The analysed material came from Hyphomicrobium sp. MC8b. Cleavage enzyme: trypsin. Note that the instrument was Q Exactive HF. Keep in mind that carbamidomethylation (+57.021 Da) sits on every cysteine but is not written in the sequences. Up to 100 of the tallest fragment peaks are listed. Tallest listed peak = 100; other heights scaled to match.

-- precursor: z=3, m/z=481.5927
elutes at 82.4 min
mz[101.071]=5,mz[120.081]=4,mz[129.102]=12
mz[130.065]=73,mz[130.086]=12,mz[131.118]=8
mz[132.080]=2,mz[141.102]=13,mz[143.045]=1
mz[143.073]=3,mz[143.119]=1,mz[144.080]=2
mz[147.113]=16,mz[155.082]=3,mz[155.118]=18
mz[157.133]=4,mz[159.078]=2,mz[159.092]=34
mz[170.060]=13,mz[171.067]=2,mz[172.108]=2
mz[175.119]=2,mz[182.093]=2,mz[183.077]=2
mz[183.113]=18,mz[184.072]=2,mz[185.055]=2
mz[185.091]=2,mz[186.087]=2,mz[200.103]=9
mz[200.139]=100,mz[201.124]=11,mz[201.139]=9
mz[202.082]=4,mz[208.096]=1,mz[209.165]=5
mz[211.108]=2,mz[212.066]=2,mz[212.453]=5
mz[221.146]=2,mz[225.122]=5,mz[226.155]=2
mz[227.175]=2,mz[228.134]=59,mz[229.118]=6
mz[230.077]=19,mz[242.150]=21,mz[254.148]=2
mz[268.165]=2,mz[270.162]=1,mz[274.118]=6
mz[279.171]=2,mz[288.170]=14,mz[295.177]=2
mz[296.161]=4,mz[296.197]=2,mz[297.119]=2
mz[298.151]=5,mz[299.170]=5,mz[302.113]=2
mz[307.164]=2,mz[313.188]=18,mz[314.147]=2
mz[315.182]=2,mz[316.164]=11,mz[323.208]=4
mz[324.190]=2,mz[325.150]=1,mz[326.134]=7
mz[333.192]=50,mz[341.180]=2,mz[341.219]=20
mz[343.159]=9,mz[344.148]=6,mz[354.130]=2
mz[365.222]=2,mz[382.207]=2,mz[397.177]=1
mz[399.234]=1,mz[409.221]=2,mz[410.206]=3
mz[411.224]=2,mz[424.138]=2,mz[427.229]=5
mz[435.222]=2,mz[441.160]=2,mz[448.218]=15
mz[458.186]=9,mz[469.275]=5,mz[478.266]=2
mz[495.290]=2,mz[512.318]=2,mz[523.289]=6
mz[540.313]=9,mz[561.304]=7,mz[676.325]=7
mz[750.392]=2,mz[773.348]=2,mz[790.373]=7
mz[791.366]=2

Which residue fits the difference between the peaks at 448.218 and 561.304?
The spacing comes out at 113.086. That corresponds to leucine or isoleucine (L/I), residue mass 113.084.

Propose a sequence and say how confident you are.
* NIIQALNDLDWK	near certain

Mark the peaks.
- Imm-Q, 101.071
- y1-H2O, 129.102
- y1-NH3, 130.086
- y1, 147.113
- Imm-W, 159.092
- internal QA-CO, 172.108
- internal QA, 200.103
- a2, 200.139
- internal DL-CO, 201.124
- internal ND-CO, 202.082
- b2-NH3, 211.108
- internal II, 227.175
- b2, 228.134
- internal DL, 229.118
- internal ND, 230.077
- internal IQ, 242.150
- internal DW-CO, 274.118
- internal ALN, 299.170
- internal DW, 302.113
- internal IQA, 313.188
- y2-H2O, 315.182
- y2-NH3, 316.164
- b3-H2O, 323.208
- b3-NH3, 324.190
- y2, 333.192
- b3, 341.219
- internal LND, 343.159
- internal DLD, 344.148
- internal QALN, 427.229
- y3, 448.218
- internal NDLD, 458.186
- b4, 469.275
- a5, 512.318
- b5-NH3, 523.289
- b5, 540.313
- y4, 561.304
- y5, 676.325
- y6-NH3, 773.348
- y6, 790.373

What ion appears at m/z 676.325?
The peak at m/z 676.325 is y5: the last 5 residues (DLDWK), charge 1+.